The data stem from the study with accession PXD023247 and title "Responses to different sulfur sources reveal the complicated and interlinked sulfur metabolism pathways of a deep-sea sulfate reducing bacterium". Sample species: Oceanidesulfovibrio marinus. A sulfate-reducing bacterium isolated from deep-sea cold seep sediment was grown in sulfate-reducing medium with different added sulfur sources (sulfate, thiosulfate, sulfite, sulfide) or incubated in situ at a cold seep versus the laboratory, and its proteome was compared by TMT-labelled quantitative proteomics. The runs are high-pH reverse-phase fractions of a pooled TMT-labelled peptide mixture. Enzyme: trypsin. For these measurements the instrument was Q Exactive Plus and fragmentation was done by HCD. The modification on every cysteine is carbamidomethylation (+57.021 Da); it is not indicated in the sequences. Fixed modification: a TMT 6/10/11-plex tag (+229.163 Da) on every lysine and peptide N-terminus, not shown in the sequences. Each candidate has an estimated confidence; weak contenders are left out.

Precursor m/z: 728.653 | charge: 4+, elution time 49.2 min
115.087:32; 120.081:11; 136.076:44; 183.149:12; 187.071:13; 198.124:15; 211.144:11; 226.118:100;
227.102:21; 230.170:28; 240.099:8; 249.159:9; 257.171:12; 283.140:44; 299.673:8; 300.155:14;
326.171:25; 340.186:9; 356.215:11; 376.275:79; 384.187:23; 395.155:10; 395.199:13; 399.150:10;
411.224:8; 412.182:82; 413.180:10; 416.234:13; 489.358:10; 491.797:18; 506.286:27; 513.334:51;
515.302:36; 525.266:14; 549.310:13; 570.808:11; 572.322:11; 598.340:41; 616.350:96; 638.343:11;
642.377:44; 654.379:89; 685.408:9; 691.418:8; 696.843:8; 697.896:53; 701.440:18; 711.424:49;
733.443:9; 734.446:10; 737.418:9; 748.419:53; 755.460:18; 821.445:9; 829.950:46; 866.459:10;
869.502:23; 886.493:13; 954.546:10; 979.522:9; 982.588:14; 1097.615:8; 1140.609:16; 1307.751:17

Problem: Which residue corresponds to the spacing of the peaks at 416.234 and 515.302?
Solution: The separation is 99.068, consistent with valine (V) at residue mass 99.068.

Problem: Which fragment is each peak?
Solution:
- y1 +K, 376.275
- y2 +H, 513.334
- y2^2, 257.171
- y3 +E, 642.377
- y4 +I, 755.460
- y5 +N, 869.502
- y6 +L, 982.588
- y6^2, 491.797
- y7 +D, 1097.615
- y7^2, 549.310
- y9 +PL, 1307.751
- y9^2, 654.379
- y10^2 +S, 697.896
- y11^2 +T, 748.419
- y12^2 +Y, 829.950
- y13^2 +L, 886.493
- y15^2 +GE, 979.522
- b2 +DA, 416.234
- b3 +V, 515.302
- b4 +T, 616.350
- b7 +LPQ, 954.546
- b9 +GE, 1140.609
- y12-NH3^2, 821.445
- b4-H2O, 598.340
- b5-H2O, 711.424
- internal-LP-CO, 183.149
- internal-GE, 187.071
- internal-PQ-CO, 198.124
- internal-LP, 211.144
- internal-PQ, 226.118
- internal-PQG, 283.140
- internal-GEL, 300.155
- internal-PLD, 326.171
- internal-PQGE, 412.182
- internal-PQGEL, 525.266
- immonium Y, 136.076
- cleaved tag, 230.170

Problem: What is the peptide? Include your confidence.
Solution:
- DAVTLPQGELYTSPLDLNIEHK | high, 99%

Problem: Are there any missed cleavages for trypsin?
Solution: No missed cleavages.